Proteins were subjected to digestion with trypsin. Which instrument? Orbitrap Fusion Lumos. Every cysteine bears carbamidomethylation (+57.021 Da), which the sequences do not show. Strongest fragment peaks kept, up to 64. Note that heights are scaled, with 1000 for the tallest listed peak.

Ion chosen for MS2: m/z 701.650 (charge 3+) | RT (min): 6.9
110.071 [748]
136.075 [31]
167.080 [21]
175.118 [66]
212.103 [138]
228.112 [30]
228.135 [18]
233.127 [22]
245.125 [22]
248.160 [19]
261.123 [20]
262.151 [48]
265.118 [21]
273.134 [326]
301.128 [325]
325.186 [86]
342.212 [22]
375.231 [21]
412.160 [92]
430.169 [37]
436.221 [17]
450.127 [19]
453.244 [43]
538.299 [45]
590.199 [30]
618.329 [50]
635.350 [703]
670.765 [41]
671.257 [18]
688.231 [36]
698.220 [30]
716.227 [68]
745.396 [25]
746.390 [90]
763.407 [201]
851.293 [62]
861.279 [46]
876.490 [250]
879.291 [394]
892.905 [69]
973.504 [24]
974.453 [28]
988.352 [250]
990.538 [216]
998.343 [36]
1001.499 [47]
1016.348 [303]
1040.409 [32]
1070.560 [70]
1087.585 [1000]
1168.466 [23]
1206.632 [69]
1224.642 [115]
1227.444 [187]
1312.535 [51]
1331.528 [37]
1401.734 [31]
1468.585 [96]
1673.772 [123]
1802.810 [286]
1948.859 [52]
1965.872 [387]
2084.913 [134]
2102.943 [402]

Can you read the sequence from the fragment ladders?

From precursor m/z 701.650 and charge 3+, the neutral mass comes to 2101.928 Da.

Here is the y series, read from the C-terminus and starting from water plus a proton (19.018):
y1 175.118: +156.100 = R
y2 262.151: +87.033 = S
y3 375.231: +113.080 = L/I
y4 538.299: +163.068 = Y
y5 635.350: +97.051 = P
y6 763.407: +128.057 = Q
y7 876.490: +113.083 = L/I
y8 990.538: +114.048 = N
y9 1087.585: +97.047 = P
y10 1224.642: +137.057 = H
y? 1673.772: +449.130 = a stretch of undetermined residues
y? 1802.810: +129.038 = E
y? 1965.872: +163.062 = Y
Mass difference, last y ion to MH+: 137.06 = H

b series, N-terminal residue first, counted from a proton (1.007):
b2 301.128: +300.121 = a gap (could be H + Y, or N + W, in either order)
b3 430.169: +129.041 = E
b4 590.199: +160.030 = C(+57.02)
b? 879.291: +289.092 = a gap (could be C(+57.02) + E, in either order)
b? 1016.348: +137.057 = H
b? 1227.444: +211.096 = a gap (could be N + P, in either order)
b? 1468.585: +241.141 = a gap (could be L/I + Q, in either order)

That gives HYEC{289.092}HPNLQPYLSR; these steps do not settle the rest. I and L are not distinguished.

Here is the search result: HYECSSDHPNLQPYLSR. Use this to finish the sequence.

SSD weighs 289.091, for the gap of 289.092.
Whole peptide: calculated 2101.928 Da, measured 2101.928.

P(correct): 99%
Matched peaks: 110.071 immonium H | 136.075 immonium Y | 175.118 y1 | 212.103 internal PN | 228.135 internal NL | 233.127 internal PY-CO | 245.125 y2-NH3 | 261.123 internal PY | 262.151 y2 | 273.134 a2 | 301.128 b2 | 325.186 internal PNL | 375.231 y3 | 412.160 b3-H2O | 430.169 b3 | 450.127 internal CSSD | 453.244 internal PNLQ | 538.299 y4 | 590.199 b4 | 618.329 y5-NH3 | 635.350 y5 | 670.765 b11 2+ | 745.396 y6-H2O | 763.407 y6 | 851.293 a7 | 861.279 b7-H2O | 876.490 y7 | 879.291 b7 | 892.905 y15-H2O 2+ | 973.504 y8-NH3 | 988.352 a8 | 990.538 y8 | 998.343 b8-H2O | 1016.348 b8 | 1070.560 y9-NH3 | 1087.585 y9 | 1206.632 y10-H2O | 1224.642 y10 | 1227.444 b10 | 1468.585 b12 | 1673.772 y14 | 1802.810 y15 | 1948.859 y16-NH3 | 1965.872 y16